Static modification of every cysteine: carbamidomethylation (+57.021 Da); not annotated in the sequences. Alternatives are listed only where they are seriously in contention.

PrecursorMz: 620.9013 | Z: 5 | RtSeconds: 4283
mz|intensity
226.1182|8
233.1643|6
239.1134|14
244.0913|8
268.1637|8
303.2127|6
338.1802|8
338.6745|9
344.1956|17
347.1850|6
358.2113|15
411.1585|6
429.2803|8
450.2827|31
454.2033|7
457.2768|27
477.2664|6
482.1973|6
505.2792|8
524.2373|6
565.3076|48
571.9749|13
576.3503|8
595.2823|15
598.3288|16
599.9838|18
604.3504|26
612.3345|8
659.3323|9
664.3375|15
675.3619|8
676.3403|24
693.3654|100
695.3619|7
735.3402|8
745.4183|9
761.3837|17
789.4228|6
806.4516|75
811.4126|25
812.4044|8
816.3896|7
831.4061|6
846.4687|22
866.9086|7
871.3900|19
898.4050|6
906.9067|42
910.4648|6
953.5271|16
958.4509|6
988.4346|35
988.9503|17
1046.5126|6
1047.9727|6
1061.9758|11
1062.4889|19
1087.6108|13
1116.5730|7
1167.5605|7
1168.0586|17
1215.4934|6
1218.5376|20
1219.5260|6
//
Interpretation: ATAGDTHLGGEDFDNRLVDYFLQDFKR
Reliability: 90%
Could also be: none in contention
PTMs: none | Molecular formula: C137H202N38O45 | Bond coverage: 11 of 26 | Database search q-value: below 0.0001 | Source protein: Protein heat shock protein Hsp70 (HSP70A, B7FQ84) | Position in protein: 222-248 | Species: Phaeodactylum tricornutum
What each peak is: b3-H2O (226.12) | int. TH (239.11) | int. QD (244.09) | y2 (303.21) | y5-H2O++ (338.18) | y5-NH3++ (338.67) | y5++ (347.19) | int. GDTH (411.16) | y3 (450.28) | y7++ (477.27) | y4 (565.31) | y13+++ (571.97) | y15+++ (659.33) | y5-H2O (675.36) | y5-NH3 (676.34) | y5 (693.37) | y6-NH3 (789.42) | y6 (806.45) | y20+++ (816.39) | y7 (953.53) | y8 (1116.57) | y19++ (1167.56) | y19++ isotope (1168.06)

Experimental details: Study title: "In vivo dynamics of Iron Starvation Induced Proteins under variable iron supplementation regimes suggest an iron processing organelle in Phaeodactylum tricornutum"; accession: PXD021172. Source organism: Phaeodactylum tricornutum. Sample conditions: material: cells. The proteins were cleaved with trypsin. For these measurements the instrument was Q Exactive Plus.